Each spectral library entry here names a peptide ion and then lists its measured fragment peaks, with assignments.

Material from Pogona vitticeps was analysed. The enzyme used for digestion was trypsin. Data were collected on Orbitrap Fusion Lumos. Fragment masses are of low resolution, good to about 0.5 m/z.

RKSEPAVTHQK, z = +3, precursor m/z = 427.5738
169.0/15%
184.6/11%
228.2/13%
237.3/14%
239.1/23%
242.2/16%
251.1/14%
257.2/30%
258.2/23%
266.1/12%
275.2/22% "y2"
285.8/19%
299.7/35% "b5 2+"
306.8/12% "y5 2+"
312.4/22%
321.3/60%
326.4/18% "b6-H2O 2+"
335.3/88% "b6 2+"
342.0/12%
349.3/11%
361.9/15%
367.2/15%
370.9/61%
373.2/12%
377.8/15%
378.8/10%
382.5/20%
384.9/40% "b7 2+"
390.9/63% "y7 2+"
394.1/12%
396.2/17%
410.3/13%
412.3/42% "y3"
416.1/14%
421.7/45% "precursor-H2O 3+"
466.3/17%
473.3/33%
481.0/10%
483.4/15%
489.8/13%
494.8/15% "b9-H2O 2+"
496.4/17%
501.3/100% "b4"
503.6/26%
504.4/11%
513.3/97% "y4"
527.3/18%
537.3/15%
544.4/11%
554.2/11%
568.0/25% "b10 2+"
572.4/46%
577.0/23%
594.4/10%
612.4/92% "y5"
626.4/10%
641.4/21%
669.4/73% "b6"
683.4/68% "y6"
740.5/11%
768.5/14% "b7"
780.5/40% "y7"
851.5/19% "b8-H2O"
869.5/23% "b8"
Match probability: 99%

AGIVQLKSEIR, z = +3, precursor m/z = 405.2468
171.1/17%
175.1/12% "y1"
185.3/15%
211.1/9%
213.2/11%
228.2/26%
242.3/13% "b3"
270.2/11% "y2-H2O"
272.2/13%
285.6/12%
288.3/33% "y2"
298.2/16%
301.3/27%
311.3/11%
341.3/10% "b4"
352.2/9%
355.4/10%
370.3/9%
373.4/14% "y6 2+"
387.2/16%
396.6/14%
402.3/9%
422.4/9%
424.1/9%
428.6/84%
429.4/29%
437.4/26% "y7 2+"
451.2/9%
461.2/9%
467.4/34%
469.3/17% "b5"
473.3/9%
478.5/10%
482.3/10%
487.0/100% "y8 2+"
496.4/9%
498.4/27%
500.7/9%
504.4/45% "y4"
508.4/16%
511.5/11%
532.4/9%
542.4/20%
543.5/29% "y9 2+"
548.6/10%
553.4/9%
558.9/16%
570.4/12%
572.0/73% "y10 2+"
595.4/16%
597.3/26%
621.4/12%
632.4/69% "y5"
635.5/10%
646.4/15%
656.5/15%
667.4/10%
710.4/30% "b7"
745.5/97% "y6"
855.5/12%
857.5/22%
873.6/69% "y7"
971.5/11%
972.5/31% "y8"
Match probability: 99%

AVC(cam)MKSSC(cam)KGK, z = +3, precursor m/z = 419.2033
171.0/7% "b2"
201.3/5%
204.2/9% "y2"
216.2/9%
260.1/5%
264.1/8%
292.2/5%
310.4/3%
325.0/4%
332.2/4% "y3"
347.9/3%
349.0/6%
354.5/4%
356.6/6%
362.5/10% "y9 3+"
374.3/4%
380.4/13%
389.5/6%
390.4/4%
392.5/3%
395.5/5%
397.6/9% "y7 2+"
398.4/4%
401.0/13%
402.0/5%
403.0/3%
405.9/4%
408.1/6%
410.0/5%
411.0/8%
413.6/7%
436.6/3%
454.5/4%
463.4/14% "y8 2+"
467.5/5%
470.3/6%
476.0/4%
479.2/4%
482.5/8%
489.3/3%
492.4/5% "y4"
498.0/3%
500.4/4%
507.3/5%
520.1/4%
525.5/7%
534.5/26% "y9-H2O 2+"
535.3/8%
543.4/100% "y9 2+"
560.4/4%
565.3/3%
579.3/5% "y5"
593.0/20% "y10 2+"
648.3/4%
666.3/28% "y6"
710.5/4%
722.5/3%
754.3/3%
776.4/4%
794.4/27% "y7"
882.4/7%
925.5/6% "y8"
939.5/4%
957.4/4%
Match probability: 99%

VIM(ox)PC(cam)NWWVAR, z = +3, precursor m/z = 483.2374
175.1/1%
185.2/10% "a2"
213.2/3% "b2"
223.2/1%
231.1/1%
345.3/1%
351.8/3%
413.0/3%
416.5/1%
450.4/1%
451.4/4%
474.2/3%
475.4/2%
479.0/3%
496.4/7% "y7 2+"
518.0/2%
526.0/1%
551.9/3%
555.9/2%
560.9/23%
583.7/1%
601.6/7%
609.6/4%
610.5/2%
618.5/100% "y9 2+"
623.5/1%
666.0/3% "y10-H2O 2+"
675.0/52% "y10 2+"
685.5/1%
741.1/3%
767.6/1%
776.6/10%
814.5/2%
833.2/2%
974.5/2%
Match probability: 99%

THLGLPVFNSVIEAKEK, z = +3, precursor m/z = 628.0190
239.6/19%
310.5/18% "b6 2+"
352.6/16%
438.6/19%
476.2/30%
522.5/49% "b5"
524.1/19%
544.0/18%
574.5/16%
577.9/42%
582.2/38%
583.1/19%
599.4/24%
601.1/16%
603.1/17%
604.6/31% "y5"
610.6/21%
620.9/34%
631.3/17%
650.6/17%
657.6/21%
663.8/43%
672.4/22%
679.4/97%
681.1/44% "y12 2+"
685.8/17%
690.5/19% "a7"
695.4/24%
700.9/59%
705.6/19%
717.6/100% "y6"
718.5/40%
723.6/19%
733.5/33%
738.2/30%
744.1/50%
751.7/20%
759.7/17%
770.6/16%
776.0/23%
781.8/53%
785.6/27%
799.6/16%
804.7/22%
806.4/18%
812.4/16%
816.5/49% "y7"
822.7/24% "y15 2+"
825.4/23%
837.5/19%
847.6/20% "b8-H2O"
856.6/16%
865.6/35% "b8"
875.5/24%
882.7/20%
897.8/29%
903.6/42% "y8"
993.6/19%
1000.6/19% "y9-NH3"
1017.6/42% "y9"
1048.6/20% "b10-H2O"
1066.6/16% "b10"
1147.6/18%
1164.6/37% "y10"
Match probability: 99%